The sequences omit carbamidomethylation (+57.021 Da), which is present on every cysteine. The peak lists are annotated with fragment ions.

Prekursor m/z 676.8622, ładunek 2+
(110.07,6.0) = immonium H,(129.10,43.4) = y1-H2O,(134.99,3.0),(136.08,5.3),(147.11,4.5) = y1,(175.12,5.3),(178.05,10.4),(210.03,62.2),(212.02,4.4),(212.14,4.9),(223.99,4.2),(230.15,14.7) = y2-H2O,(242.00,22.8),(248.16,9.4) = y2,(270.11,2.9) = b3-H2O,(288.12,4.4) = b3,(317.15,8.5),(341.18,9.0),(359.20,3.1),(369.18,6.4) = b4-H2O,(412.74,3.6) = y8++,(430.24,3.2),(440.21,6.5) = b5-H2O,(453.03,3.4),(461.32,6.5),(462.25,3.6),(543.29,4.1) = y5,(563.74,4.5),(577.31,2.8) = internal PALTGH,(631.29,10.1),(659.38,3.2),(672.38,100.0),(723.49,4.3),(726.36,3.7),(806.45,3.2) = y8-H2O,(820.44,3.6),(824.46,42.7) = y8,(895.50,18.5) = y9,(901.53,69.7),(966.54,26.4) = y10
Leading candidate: ETGVAAPALTGHTK 99%
Elemental formula: C58H97N17O20
Theoretical neutral mass: 1351.7096 Da
Error: +0.2 ppm
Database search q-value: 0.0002
Source protein: Pre-mRNA-processing factor 19 (ACA1_289060, L8HHY0)
Protein positions: 256-269
Precursor neutral mass: 1351.710 Da
Stretches of unproven order: E1-G3, P7-L9, T10-H12

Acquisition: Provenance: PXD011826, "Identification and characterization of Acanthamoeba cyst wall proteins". In terms of species, the sample is from Acanthamoeba castellanii str. Neff. Conditions of this sample: strain: Neff; material: purified mature cyst walls. The protease here was trypsin.